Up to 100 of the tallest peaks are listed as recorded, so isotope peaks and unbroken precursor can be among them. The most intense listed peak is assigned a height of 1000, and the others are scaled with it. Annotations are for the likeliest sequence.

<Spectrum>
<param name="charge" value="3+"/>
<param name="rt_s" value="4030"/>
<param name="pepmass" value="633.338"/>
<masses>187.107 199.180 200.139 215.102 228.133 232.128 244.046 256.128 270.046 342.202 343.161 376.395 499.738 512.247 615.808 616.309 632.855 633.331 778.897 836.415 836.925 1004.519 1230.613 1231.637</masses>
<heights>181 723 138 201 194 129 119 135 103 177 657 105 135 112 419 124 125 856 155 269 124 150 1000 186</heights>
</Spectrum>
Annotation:
* 187.107 = internal DV-28
* 199.180 = a2
* 200.139 = internal VQ-28
* 215.102 = internal DV
* 228.133 = internal VQ
* 342.202 = b3
* 343.161 = internal DVQ
* 615.808 = y9(2+)
* 616.309 = y9(2+) M+1
* 778.897 = y12(2+)
* 836.415 = y13(2+)
* 1004.519 = y7
* 1230.613 = y9
Matches:
#1 ILDVQVPEEEWEKRK [0.90]
PTMs: none; Molecular formula: C85H136N22O27; Calculated mass: 1896.9945 Da; Share of listed intensity explained: 67%; Cleavages seen: 4 of 14; Protein match: Dihydroxy-acid dehydratase (ilvD, P51785); Protein positions: 511-525; Order taken from the database: V4-V6, P7-E8, E9-K15

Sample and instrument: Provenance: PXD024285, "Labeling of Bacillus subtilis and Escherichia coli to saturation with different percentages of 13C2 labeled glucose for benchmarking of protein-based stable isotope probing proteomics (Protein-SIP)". Species listed for the study: Escherichia coli and Bacillus subtilis subsp. subtilis 6051-HGW. Recorded for this sample: strain: ATCC 6051; material: cells; medium: Bacillus minimal medium with glucose; treatment: glucose-2-13C labeling; dose: 0% 13C2 glucose (natural abundance). Digestion was done with trypsin. The instrument in this experiment was Q Exactive Plus; ions were fragmented by HCD.